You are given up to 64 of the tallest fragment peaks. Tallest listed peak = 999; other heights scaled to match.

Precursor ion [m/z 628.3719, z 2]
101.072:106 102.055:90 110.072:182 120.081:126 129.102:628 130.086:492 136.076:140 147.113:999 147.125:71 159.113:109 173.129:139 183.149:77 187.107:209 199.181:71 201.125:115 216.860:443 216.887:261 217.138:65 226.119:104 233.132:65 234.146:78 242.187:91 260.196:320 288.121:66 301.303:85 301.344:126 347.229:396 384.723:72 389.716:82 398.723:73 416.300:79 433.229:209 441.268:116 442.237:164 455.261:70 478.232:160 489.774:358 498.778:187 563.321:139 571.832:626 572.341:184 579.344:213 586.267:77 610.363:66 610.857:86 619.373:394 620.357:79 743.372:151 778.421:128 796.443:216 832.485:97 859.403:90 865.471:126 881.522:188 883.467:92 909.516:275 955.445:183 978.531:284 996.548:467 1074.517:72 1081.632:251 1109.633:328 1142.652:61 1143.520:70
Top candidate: LPGRSPSTISLK
Confidence: high, 99%
Modifications: none
Intensity explained: 60%
Protein: Protein piccolo (Pclo, Q9QYX7)
Position in protein: 122-133
Precursor neutral mass: 1254.729 Da
Order not shown by the fragments: P2-R4, S5-T8
Peak identities: 129.10 y1-H2O, 130.09 y1-NH3, 147.11 y1, 173.13 int(IS-CO), 183.15 a2, 201.13 int(IS), 242.19 y2-H2O, 260.20 y2, 347.23 y3, 389.72 b8-H2O^2, 398.72 b8^2, 455.26 b9^2, 489.77 b10-H2O^2, 498.78 b10^2, 563.32 y11-NH3^2, 571.83 y11^2, 619.37 precursor-H2O^2, 778.42 b8-H2O, 832.49 y8, 881.52 a9, 909.52 b9, 978.53 b10-H2O, 996.55 b10, 1081.63 a11, 1109.63 b11, 1142.65 y11

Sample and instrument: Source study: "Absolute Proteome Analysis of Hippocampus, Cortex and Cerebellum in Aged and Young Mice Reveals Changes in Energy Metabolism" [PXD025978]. The biological material was derived from Mus musculus. Experimental condition: strain: C57BL/10J; extract: SDS lysate, MED FASP LysC and trypsin digest. Proteins were cut into peptides with trypsin. Fragmentation was carried out by HCD, with Q Exactive HF as the instrument.